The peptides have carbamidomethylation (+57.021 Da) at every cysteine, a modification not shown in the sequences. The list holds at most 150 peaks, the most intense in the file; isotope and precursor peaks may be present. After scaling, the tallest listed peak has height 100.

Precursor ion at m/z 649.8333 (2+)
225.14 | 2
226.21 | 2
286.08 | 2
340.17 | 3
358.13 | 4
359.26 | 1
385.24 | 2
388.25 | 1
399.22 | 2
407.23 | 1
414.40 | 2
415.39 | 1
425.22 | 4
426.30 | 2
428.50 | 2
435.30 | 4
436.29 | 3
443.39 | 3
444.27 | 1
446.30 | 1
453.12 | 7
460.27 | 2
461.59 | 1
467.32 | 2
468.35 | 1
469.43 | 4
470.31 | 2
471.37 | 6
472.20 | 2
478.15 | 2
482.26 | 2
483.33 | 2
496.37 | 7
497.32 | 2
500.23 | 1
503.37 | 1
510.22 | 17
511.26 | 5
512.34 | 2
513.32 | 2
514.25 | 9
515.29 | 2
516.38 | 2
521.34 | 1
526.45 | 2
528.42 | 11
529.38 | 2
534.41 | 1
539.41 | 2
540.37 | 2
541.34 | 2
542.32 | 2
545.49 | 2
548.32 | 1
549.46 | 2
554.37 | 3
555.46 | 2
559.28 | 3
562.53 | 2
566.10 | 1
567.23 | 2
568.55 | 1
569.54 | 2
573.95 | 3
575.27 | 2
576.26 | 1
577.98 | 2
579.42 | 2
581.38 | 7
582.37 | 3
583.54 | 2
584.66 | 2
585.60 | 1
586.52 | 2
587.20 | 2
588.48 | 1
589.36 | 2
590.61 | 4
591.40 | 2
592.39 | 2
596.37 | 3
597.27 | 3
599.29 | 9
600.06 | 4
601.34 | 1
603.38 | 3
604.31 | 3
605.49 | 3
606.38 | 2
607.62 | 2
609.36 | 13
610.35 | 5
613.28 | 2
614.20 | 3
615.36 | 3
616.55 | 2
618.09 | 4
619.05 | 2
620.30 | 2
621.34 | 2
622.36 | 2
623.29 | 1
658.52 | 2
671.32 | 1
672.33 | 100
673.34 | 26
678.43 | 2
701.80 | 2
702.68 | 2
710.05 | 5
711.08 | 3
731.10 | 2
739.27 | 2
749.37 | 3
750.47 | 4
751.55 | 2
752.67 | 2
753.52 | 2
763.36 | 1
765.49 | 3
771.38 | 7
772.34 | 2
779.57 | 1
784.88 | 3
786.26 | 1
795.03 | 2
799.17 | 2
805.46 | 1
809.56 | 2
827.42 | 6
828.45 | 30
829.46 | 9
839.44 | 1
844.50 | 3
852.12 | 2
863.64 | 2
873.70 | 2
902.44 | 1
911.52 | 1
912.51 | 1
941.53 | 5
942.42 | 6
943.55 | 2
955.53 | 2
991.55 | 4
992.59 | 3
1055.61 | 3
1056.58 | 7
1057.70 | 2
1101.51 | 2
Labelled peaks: y4 at 460.27 | y5 at 575.27 | y6 at 672.33 | y7 at 771.38 | y8 at 828.45 | y9 at 941.53 | y10 at 1056.58 | b3 at 358.13 | b5 at 528.42 | b3-H2O at 340.17 | b5-H2O at 510.22 | b6-H2O at 609.36 | a6 at 599.29 | b3 iso1 at 359.26 | b5 iso1 at 529.38 | b6-H2O iso1 at 610.35 | y6 iso1 at 673.34 | y7 iso1 at 772.34 | y8 iso1 at 829.46 | y10 iso1 at 1057.70
Proposed sequence: EIDIGVPDDIGR
ID confidence: firm, 99%
Elemental formula: C55H91N15O21
Mass error: +0.5 ppm
Backbone bonds with an ion: 7 of 11
From protein: Cell division cycle protein (TCDM_03233, V5B4G8)
Position in protein: 418-429
Protein's organism: Trypanosoma cruzi
Observed mass: 1297.652 Da

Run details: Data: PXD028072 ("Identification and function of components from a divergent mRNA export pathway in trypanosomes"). Sample species: Trypanosoma cruzi Dm28c. Sample details: strain: Dm28c; genotype: wild type. The proteins underwent trypsin digestion. MS used: LTQ Orbitrap XL ETD. Expect fragment mass errors of up to 0.5 m/z.